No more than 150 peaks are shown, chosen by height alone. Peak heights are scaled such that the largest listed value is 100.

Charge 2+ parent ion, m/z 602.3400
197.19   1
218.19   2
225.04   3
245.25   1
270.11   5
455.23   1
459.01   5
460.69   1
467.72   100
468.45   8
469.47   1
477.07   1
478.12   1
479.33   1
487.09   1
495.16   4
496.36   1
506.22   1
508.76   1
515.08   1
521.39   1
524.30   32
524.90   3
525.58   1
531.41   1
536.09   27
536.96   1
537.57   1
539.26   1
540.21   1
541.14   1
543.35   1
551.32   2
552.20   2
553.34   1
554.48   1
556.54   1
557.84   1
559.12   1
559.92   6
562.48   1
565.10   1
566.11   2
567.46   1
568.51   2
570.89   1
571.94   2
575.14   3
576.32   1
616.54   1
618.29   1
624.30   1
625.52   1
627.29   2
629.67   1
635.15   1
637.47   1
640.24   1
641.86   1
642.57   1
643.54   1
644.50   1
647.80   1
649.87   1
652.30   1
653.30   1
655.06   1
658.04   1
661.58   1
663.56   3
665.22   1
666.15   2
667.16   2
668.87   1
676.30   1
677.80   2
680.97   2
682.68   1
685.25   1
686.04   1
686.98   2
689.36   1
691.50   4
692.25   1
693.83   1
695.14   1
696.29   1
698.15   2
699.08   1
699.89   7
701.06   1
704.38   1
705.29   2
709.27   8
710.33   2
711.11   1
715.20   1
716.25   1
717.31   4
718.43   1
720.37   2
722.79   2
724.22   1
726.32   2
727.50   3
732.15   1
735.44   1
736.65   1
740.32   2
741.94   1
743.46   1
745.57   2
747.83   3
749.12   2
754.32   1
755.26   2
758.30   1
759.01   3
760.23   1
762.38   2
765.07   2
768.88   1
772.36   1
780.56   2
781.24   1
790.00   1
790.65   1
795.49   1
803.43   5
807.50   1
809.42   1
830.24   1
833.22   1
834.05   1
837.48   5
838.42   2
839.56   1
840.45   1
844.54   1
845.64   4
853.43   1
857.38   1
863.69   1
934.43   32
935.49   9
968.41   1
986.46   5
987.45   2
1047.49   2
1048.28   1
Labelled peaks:
m/z 218.19: y2
m/z 270.11: b3
m/z 467.72: y10 2+
m/z 495.16: b6
m/z 496.36: b6 isotope
m/z 524.30: y11 2+
m/z 709.27: y7
m/z 710.33: y7 isotope
m/z 837.48: y9
m/z 838.42: y9 isotope
m/z 934.43: y10
m/z 935.49: y10 isotope
m/z 986.46: b11
m/z 987.45: b11 isotope
Best candidate: GVLPGAGTSFVKA
Reliability: 0.99
Modified residues: none
Chemical formula: C55H90N14O16
Intensity explained: 48%
Cleavages seen: 5 of 12
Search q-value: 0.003
Source protein: Heat shock protein 60, mitochondrial (hsp60, Q09864)
Position in protein: 442-454
Organism: Schizosaccharomyces pombe
Precursor neutral mass: 1202.665 Da
Peptide ends: one end was not made by the enzyme

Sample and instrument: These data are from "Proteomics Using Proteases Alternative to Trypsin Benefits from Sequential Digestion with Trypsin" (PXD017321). Material from Schizosaccharomyces pombe OY26 was analysed. Sample conditions: strain: oy26; material: whole cell lysate; extract: in-gel digest with GluC. Digest: Glu-C. Fragmentation: CID; instrument: LTQ Orbitrap Elite. MS2 resolution: low (0.5 m/z tolerance).